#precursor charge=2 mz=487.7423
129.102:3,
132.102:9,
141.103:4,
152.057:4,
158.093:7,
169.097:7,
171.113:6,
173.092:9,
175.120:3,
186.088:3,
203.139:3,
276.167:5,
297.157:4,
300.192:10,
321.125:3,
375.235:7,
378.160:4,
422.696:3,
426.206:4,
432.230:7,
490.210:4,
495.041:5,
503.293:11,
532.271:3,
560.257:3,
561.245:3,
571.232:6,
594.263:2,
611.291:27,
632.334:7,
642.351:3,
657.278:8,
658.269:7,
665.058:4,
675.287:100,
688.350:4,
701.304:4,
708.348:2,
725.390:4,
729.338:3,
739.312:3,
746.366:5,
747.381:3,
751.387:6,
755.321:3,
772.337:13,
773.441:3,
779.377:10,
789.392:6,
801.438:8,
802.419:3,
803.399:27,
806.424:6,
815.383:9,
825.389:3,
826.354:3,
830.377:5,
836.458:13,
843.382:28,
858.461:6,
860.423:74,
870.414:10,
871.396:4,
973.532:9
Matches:
  NAM(ox)RADPAL (0.80)
  NSMRADPAL (0.20)
The evidence is split between these peptides.
Fragment assignments (best match): 132.102 is y1, 203.139 is y2, 300.192 is y3, 642.351 is y6, 789.392 is y7, 860.423 is y8, 186.088 is b2, 560.257 is b5, 675.287 is b6, 772.337 is b7, 843.382 is b8, 725.390 is y7-CH4SO, 611.291 is b6-CH4SO, 657.278 is b6-H2O, 658.269 is b6-NH3, 755.321 is b7-NH3, 378.160 is b7-NH3^2, 779.377 is b8-CH4SO, 826.354 is b8-NH3, 158.093 is a2, 815.383 is a8, 141.103 is PA-CO internal, 169.097 is PA internal, 490.210 is M(ox)RAD internal

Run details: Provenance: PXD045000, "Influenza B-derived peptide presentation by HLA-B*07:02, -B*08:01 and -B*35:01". The sample derives from Homo sapiens. Recorded for this sample: strain: C1R.B*35:01; material: B-lymphoblastoid cells; genotype: transfected with HLA-B*35:01; treatment: uninfected; extract: HLA class I peptides immunopurified with W6/32 antibody; fraction: pool 2. Enzyme field: none; sample not digested. Mass spectrometer: Q Exactive.